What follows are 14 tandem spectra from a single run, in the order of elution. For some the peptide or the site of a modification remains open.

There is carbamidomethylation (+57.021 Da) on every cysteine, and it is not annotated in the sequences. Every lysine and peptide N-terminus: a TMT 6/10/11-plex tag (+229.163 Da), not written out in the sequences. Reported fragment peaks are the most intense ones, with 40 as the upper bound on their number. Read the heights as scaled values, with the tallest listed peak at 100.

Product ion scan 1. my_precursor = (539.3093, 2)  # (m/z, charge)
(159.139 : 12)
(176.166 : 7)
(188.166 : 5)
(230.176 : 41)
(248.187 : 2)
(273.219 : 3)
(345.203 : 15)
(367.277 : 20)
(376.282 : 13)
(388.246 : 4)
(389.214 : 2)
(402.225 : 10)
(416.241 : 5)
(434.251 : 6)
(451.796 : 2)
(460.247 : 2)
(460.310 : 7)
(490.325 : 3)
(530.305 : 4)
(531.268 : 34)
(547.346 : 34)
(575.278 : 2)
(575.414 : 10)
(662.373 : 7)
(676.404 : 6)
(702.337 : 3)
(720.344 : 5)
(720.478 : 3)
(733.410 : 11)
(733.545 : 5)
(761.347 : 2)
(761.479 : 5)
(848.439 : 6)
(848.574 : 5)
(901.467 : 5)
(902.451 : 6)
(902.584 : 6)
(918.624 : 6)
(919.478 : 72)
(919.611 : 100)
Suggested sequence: DEGGGGK (more likely than not, 75%) / DGEGGGK (less likely, 10%)
The order of two neighbouring residues is in doubt.
What each peak is, taking the likeliest candidate: {"y4": 547.346, "b3": 531.268, "b1": 345.203, "y1": 376.282, "y6": 733.410, "parent-H2O 2+": 530.305, "y3": 490.325, "b6": 702.337}

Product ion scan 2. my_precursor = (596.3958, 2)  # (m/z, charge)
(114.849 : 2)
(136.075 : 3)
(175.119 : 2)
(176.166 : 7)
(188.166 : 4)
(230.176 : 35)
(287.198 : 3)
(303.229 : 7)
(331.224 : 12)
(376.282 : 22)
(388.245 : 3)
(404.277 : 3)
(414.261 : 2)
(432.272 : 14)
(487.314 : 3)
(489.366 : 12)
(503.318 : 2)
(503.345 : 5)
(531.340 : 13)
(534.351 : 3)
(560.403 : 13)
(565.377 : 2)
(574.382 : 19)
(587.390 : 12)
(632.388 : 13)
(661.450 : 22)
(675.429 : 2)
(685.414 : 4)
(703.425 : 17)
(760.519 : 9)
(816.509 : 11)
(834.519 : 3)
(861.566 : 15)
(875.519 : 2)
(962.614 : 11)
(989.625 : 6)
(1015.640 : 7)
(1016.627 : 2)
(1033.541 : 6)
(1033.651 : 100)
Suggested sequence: TTVTALK (almost certain, 99%)
What each peak is: {"y1": 376.282, "y4": 661.450, "b5": 703.425, "y6": 861.566, "b2": 432.272, "b4": 632.388, "b3": 531.340, "y3": 560.403, "parent-H2O 2+": 587.390, "y2": 489.366, "b1": 331.224, "b6": 816.509, "y5": 760.519, "a1": 303.229, "a3": 503.345, "b5-H2O": 685.414, "a2": 404.277, "b2-H2O": 414.261, "a5": 675.429}

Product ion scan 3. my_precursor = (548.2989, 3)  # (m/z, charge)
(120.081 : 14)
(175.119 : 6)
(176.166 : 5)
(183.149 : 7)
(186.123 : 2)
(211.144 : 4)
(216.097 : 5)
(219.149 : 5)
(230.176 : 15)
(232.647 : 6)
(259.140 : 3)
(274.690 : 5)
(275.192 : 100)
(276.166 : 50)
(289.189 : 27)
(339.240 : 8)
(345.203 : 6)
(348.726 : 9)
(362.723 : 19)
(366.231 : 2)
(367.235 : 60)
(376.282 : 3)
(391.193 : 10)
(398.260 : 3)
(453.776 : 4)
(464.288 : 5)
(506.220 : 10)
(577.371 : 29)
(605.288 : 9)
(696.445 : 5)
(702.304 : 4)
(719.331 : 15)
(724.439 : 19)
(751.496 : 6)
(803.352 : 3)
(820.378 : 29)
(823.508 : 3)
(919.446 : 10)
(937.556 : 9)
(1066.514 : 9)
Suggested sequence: HPLFVTNVDDTR (almost certain, 99%)
What each peak is: {"y2": 276.166, "y7": 820.378, "b3 2+": 289.189, "b4": 724.439, "b4 2+": 362.723, "y6": 719.331, "immonium F": 120.081, "y8": 919.446, "y3": 391.193, "y4": 506.220, "y5": 605.288, "y9": 1066.514, "internal PL-CO": 183.149, "b2 2+": 232.647, "y1": 175.119, "internal TN": 216.097, "b6-H2O 2+": 453.776, "y6-NH3": 702.304, "internal PL": 211.144, "y2-NH3": 259.140, "b5": 823.508, "y7-NH3": 803.352}

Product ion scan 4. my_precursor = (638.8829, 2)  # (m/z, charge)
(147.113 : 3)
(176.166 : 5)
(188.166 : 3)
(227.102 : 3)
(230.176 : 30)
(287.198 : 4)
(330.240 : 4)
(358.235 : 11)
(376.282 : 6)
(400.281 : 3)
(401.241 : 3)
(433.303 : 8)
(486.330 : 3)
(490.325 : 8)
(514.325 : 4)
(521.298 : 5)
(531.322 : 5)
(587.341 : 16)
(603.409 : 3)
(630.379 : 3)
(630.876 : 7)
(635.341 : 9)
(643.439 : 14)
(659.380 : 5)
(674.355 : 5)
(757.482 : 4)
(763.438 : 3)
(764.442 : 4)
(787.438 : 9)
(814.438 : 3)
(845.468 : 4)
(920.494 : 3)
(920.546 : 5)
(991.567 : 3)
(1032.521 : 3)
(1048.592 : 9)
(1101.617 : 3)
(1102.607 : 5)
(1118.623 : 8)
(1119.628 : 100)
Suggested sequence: GGGLCLGGK (highly likely, 90%)
What each peak is: {"b6": 787.438, "y2": 433.303, "y3": 490.325, "y1": 376.282, "b5": 674.355, "b1": 287.198, "b4": 514.325, "b3": 401.241, "parent-NH3 2+": 630.379, "a4": 486.330, "y4": 603.409, "y5": 763.438}

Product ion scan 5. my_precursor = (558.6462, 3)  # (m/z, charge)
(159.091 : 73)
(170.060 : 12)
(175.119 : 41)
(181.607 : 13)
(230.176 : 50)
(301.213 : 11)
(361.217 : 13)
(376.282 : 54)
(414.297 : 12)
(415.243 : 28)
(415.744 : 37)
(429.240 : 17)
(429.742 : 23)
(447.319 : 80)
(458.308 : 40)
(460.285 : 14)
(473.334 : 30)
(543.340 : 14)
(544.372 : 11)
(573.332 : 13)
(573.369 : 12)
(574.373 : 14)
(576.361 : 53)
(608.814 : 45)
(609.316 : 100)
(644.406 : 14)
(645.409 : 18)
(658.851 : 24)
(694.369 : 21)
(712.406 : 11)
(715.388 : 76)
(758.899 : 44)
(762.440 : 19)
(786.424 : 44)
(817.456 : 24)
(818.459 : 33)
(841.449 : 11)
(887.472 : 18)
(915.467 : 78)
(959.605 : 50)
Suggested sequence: VRENEPFDVALR (highly likely, 90%)
What each peak is: {"b8 2+": 608.814, "y1": 175.119, "y4": 458.308, "y7": 817.456, "b5 2+": 429.240, "y5": 573.332}

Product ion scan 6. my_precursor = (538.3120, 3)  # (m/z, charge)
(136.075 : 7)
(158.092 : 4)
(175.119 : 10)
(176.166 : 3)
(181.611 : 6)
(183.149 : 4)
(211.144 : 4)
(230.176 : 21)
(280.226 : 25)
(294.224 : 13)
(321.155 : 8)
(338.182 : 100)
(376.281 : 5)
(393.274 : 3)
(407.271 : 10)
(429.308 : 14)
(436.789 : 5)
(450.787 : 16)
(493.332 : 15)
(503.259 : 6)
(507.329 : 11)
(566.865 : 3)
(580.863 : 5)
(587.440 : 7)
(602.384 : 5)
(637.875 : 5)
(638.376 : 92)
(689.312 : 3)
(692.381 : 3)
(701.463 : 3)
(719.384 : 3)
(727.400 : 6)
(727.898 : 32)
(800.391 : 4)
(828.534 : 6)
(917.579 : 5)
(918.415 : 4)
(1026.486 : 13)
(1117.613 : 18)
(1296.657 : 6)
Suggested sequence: KPESIFDYR (almost certain, 99%)
What each peak is: {"y2": 338.182, "b7 2+": 638.376, "b4 2+": 450.787, "y8": 1026.486, "b1 2+": 294.224, "b5 2+": 507.329, "y1": 175.119, "b3 2+": 407.271, "y2-NH3": 321.155, "b1": 587.440, "immonium Y": 136.075, "b6 2+": 580.863, "y6": 800.391, "y1-NH3": 158.092}

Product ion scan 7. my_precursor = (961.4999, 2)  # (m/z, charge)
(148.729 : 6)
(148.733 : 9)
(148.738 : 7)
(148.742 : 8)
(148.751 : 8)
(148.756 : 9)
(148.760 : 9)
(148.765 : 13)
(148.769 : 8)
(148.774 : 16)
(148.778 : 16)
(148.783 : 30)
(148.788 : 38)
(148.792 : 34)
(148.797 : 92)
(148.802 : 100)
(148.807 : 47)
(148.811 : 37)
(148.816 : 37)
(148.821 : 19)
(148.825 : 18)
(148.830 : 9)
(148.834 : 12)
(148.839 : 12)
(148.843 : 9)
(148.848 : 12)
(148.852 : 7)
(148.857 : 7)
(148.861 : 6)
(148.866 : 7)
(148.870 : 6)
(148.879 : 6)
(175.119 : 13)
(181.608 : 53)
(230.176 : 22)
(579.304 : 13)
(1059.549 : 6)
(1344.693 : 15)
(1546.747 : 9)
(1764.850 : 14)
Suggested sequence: FSDGEVSVQINENVR (about even, 60%)
What each peak is: {"y1": 175.119, "b3": 579.304}

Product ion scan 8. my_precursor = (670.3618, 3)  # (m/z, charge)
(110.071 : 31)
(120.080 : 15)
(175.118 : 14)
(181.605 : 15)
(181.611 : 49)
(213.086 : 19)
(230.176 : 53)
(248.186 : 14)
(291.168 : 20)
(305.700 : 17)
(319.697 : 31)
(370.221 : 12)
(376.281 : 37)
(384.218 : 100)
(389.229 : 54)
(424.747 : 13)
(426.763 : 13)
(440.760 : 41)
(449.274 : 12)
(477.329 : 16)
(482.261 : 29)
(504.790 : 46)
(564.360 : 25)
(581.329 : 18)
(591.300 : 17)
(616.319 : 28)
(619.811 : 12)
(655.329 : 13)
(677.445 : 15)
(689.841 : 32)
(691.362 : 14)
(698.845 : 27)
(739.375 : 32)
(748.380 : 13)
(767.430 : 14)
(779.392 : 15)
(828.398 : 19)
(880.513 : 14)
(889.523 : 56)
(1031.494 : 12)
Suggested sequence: DHVLTALTTPDWTPGR (highly likely, 90%)
What each peak is: {"b5-H2O 2+": 389.229, "immonium H": 110.071, "b2": 482.261, "y5": 616.319, "b3 2+": 291.168, "y7": 828.398, "b3": 581.329, "y1": 175.118, "b6-H2O 2+": 424.747}

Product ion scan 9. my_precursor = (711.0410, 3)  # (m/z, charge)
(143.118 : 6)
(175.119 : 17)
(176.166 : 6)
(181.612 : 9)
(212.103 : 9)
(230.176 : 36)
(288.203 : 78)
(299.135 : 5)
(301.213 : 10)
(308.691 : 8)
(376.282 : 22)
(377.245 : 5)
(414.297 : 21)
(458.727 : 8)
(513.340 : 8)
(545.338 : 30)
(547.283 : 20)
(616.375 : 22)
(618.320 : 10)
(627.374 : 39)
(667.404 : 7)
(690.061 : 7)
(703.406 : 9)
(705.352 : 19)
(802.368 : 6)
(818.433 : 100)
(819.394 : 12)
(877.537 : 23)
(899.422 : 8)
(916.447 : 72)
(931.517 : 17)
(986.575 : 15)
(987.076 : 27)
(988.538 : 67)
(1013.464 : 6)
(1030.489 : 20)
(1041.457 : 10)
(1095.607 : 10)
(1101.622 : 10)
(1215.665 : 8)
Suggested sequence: AIMASDLGLNPNSAGSDIR (almost certain, 99%)
What each peak is: {"b6": 818.433, "y2": 288.203, "y9": 916.447, "b8": 988.538, "b3": 545.338, "b4": 616.375, "b2": 414.297, "y10": 1030.489, "y5": 547.283, "y7": 705.352, "b7": 931.517, "y1": 175.119, "y8": 819.394, "b1": 301.213, "b9": 1101.622, "y6": 618.320, "b5": 703.406, "internal NP": 212.103, "y9 2+": 458.727, "b10": 1215.665, "y9-NH3": 899.422, "y8-NH3": 802.368, "y10-NH3": 1013.464, "internal PNS": 299.135}

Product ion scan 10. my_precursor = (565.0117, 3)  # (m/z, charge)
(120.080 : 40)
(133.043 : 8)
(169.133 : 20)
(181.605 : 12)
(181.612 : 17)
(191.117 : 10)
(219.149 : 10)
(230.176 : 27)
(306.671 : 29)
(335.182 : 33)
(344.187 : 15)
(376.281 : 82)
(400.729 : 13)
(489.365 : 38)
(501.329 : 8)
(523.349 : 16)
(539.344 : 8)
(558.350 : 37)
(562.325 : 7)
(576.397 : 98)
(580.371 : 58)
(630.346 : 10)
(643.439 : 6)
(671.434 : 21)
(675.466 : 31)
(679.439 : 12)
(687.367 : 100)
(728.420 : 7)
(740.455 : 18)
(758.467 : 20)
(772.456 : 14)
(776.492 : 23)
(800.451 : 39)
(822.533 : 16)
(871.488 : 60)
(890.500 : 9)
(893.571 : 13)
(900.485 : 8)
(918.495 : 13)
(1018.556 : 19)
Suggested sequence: GQNTGIAFVSLK (almost certain, 99%)
What each peak is: {"b5": 687.367, "y3": 576.397, "y1": 376.281, "b7": 871.488, "immonium F": 120.080, "b6": 800.451, "y2": 489.365, "y4": 675.466, "b8": 1018.556, "y5": 822.533, "a6": 772.456, "y6": 893.571, "b4": 630.346}

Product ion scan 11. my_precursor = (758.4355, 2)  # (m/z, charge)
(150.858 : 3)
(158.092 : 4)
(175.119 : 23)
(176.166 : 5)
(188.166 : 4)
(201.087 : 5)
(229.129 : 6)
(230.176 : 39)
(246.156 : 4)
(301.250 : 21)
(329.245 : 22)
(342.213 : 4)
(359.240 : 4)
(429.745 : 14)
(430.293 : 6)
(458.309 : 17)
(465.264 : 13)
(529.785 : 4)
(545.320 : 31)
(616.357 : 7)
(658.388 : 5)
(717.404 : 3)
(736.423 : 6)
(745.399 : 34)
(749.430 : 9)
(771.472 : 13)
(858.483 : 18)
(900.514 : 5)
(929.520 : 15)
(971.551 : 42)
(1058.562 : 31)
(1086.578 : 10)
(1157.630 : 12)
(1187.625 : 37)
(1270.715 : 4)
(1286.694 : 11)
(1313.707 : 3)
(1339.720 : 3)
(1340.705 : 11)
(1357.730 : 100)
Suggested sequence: VTDAEIAEVLAR (almost certain, 99%)
What each peak is: {"y9": 971.551, "y11": 1187.625, "b5": 745.399, "b8": 1058.562, "b3": 545.320, "y1": 175.119, "b1": 329.245, "b6": 858.483, "y4": 458.309, "b7": 929.520, "y7": 771.472, "b9": 1157.630, "y10": 1086.578, "parent-H2O 2+": 749.430, "b4": 616.357, "b2": 430.293, "y2-NH3": 229.129, "y6": 658.388, "y8": 900.514, "internal AE": 201.087, "b10": 1270.715, "y3-NH3": 342.213, "y3": 359.240, "y2": 246.156, "y1-NH3": 158.092, "a5": 717.404}

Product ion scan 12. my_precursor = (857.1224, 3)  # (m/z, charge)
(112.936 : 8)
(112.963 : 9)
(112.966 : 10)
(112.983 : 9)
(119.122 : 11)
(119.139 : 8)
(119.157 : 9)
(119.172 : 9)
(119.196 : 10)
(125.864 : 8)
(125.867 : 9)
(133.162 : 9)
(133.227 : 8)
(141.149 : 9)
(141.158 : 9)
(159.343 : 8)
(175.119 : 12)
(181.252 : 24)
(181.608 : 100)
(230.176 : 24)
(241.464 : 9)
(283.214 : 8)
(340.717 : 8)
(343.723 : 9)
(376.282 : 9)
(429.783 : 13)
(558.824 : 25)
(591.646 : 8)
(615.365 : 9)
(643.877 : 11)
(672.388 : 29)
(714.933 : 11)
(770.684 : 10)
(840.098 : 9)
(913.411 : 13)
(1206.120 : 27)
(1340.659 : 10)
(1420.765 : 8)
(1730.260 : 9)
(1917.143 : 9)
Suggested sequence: VKGDEELGGISIYAFNENR (highly likely, 90%)
What each peak is: {"b9 2+": 672.388, "b6 2+": 558.824, "y7": 913.411, "b4 2+": 429.783, "y1": 175.119, "b8 2+": 643.877, "y12": 1340.659, "b7 2+": 615.365}

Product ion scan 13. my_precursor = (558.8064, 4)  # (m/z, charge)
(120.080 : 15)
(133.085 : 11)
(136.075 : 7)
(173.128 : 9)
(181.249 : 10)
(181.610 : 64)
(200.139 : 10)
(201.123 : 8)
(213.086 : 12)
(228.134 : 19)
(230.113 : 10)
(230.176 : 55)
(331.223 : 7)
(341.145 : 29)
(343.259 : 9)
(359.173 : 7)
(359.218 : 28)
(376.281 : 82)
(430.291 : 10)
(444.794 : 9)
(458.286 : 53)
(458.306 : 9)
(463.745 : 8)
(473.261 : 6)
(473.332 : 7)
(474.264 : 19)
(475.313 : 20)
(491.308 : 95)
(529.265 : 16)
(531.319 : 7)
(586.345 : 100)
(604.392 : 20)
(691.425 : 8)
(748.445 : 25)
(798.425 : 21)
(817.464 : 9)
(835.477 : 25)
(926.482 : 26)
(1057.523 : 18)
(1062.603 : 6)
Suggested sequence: EVQPDQMINISGSLDK (almost certain, 99%)
What each peak is: {"b3": 586.345, "y2": 491.308, "y1": 376.281, "b2": 458.286, "b1": 359.218, "b6": 926.482, "y6": 835.477, "y5": 748.445, "b5": 798.425, "y3": 604.392, "b7": 1057.523, "a2": 430.291, "y6-H2O": 817.464, "y4": 691.425, "a1": 331.223, "y8": 1062.603}

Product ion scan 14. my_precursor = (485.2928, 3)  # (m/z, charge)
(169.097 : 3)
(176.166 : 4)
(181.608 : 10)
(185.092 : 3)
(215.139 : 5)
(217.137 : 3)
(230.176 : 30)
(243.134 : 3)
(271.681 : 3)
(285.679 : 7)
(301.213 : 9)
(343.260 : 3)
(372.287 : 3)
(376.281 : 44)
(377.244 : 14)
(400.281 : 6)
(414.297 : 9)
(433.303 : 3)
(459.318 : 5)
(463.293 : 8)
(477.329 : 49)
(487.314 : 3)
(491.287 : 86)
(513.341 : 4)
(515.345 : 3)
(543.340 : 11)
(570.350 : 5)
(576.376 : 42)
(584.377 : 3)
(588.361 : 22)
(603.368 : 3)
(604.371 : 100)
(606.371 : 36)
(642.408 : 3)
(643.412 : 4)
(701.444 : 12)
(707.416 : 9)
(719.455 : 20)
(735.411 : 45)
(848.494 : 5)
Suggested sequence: FNLMLETK (almost certain, 99%)
What each peak is: {"b3": 604.371, "b2": 491.287, "y2": 477.329, "b4": 735.411, "y1": 376.281, "a3": 576.376, "y3": 606.371, "y3-H2O": 588.361, "y4": 719.455, "b1": 377.244, "y4-H2O": 701.444, "a4": 707.416, "a2": 463.293, "b5": 848.494, "y2-H2O": 459.318}

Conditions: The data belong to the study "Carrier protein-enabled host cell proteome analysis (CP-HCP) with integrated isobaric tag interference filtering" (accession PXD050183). Organism of origin: Escherichia coli. The study tests how a high-abundance recombinant protein (BSA) interferes with quantification of E. coli host cell proteins in TMT-multiplexed carrier-proteome experiments. It compares MS2 and MS3 (SPS with real-time search) acquisition methods and introduces an interference detection channel to flag co-isolation and co-fragmentation. Experimental condition: strain: DH5-alpha; material: cell lysate digest; medium: LB broth. The digesting enzyme was trypsin. Which instrument and fragmentation? Orbitrap Fusion and HCD.